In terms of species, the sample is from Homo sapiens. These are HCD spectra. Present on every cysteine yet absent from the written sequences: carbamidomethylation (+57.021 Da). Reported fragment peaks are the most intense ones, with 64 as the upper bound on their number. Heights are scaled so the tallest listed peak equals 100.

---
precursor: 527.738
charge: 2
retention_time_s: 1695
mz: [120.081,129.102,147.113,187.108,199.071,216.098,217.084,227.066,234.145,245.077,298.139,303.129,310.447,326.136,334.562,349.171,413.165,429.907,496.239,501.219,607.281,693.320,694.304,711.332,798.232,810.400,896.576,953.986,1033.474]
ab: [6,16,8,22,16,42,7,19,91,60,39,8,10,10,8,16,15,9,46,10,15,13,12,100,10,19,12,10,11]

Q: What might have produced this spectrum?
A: EDVSQFDSK - 99%

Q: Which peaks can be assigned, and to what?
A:
- immonium F, 120.081
- y1-H2O+, 129.102
- y1+, 147.113
- internal-VS, 187.108
- internal-SQ, 216.098
- a2+, 217.084
- b2-H2O+, 227.066
- y2+, 234.145
- b2+, 245.077
- b3-H2O+, 326.136
- y3+, 349.171
- b4-H2O+, 413.165
- y4+, 496.239
- y6-H2O+, 693.320
- y6-NH3+, 694.304
- y6+, 711.332
- y7+, 810.400